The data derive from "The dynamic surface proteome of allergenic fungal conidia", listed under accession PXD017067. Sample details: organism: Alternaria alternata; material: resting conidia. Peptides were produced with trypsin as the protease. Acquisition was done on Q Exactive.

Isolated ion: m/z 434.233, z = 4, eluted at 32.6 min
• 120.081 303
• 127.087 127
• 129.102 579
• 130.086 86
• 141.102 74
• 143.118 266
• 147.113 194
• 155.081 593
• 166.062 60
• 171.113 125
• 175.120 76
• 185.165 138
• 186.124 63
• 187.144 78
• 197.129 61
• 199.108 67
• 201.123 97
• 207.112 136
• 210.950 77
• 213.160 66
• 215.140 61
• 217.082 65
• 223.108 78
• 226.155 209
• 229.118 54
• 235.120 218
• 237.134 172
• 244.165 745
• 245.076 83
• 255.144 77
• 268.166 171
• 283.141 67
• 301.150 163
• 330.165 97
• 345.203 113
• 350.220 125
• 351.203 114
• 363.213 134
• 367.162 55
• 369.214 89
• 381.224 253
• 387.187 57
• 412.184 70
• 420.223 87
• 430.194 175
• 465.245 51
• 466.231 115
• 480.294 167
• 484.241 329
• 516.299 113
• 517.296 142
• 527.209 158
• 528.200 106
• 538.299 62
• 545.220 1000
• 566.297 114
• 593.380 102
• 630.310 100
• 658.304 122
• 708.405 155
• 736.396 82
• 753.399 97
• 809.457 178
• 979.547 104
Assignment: KGDEDIPGLTDIVHPK - 99%
Mods: none
Molecular formula: C76H124N20O26
Intensity explained: 58%
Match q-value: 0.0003
Observed mass: 1732.903 Da
Residues whose order the peaks leave open: K1-G2, G8-L9
Assigned peaks: y1 +K at 147.113, y2 +P at 244.165, y3 +H at 381.224, y4 +V at 480.294, y5 +I at 593.380, y6 +D at 708.405, y7 +T at 809.457, y9 +GL at 979.547, b2 +KG at 186.124, b3 +D at 301.150, b4 +E at 430.194, b5 +D at 545.220, b6 +I at 658.304, y1-H2O at 129.102, y1-NH3 at 130.086, y2-H2O at 226.155, y3-H2O at 363.213, b3-H2O at 283.141, b4-H2O at 412.184, b5-H2O at 527.209, b5-NH3 at 528.200, a6 at 630.310, int. IPG at 268.166, int. LTD at 330.165, int. IVH at 350.220, int. PGLT at 369.214, int. GLTD at 387.187, int. DIVH at 465.245, int. PGLTD at 484.241